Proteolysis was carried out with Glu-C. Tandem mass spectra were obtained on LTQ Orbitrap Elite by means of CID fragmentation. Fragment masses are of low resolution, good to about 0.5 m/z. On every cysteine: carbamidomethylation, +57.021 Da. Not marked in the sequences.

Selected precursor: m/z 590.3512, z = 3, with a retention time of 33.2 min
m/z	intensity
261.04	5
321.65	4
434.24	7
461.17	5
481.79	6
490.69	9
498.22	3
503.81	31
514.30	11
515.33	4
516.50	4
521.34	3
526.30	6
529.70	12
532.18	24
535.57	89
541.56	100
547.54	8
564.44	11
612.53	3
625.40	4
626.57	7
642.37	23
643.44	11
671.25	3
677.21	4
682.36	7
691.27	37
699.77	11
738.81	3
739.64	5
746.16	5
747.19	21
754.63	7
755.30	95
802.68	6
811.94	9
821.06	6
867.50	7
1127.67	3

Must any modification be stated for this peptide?
No.

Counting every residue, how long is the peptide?
Residues: 16.

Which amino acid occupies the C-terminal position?
E = glutamate.

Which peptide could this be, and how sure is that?
RKSAAKPVGRTVEKLE (99%)

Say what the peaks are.
| m/z | ion |
|---|---|
| 261.04 | y2 |
| 321.65 | b6^2 |
| 503.81 | b14^3 |
| 514.30 | b5 |
| 515.33 | b5 13C |
| 526.30 | b10^2 |
| 541.56 | b15^3 |
| 564.44 | y10^2 |
| 625.40 | b6-NH3 |
| 626.57 | b12^2 |
| 642.37 | b6 |
| 643.44 | b6 13C |
| 691.27 | b13^2 |
| 699.77 | y13^2 |
| 739.64 | b7 |
| 755.30 | b14^2 |
| 802.68 | b15-H2O^2 |
| 811.94 | b15^2 |
| 1127.67 | y10 |

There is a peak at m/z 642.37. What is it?
m/z 642.37 is due to b6, that is, the first 6 residues (RKSAAK), charge 1+.

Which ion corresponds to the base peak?
m/z 541.56 is assigned as b15^3, that is, the first 15 residues (RKSAAKPVGRTVEKL), charge 3+.

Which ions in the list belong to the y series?
y2, y10 and y13.

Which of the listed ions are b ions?
b5, b6, b7, b10, b12, b13, b14 and b15.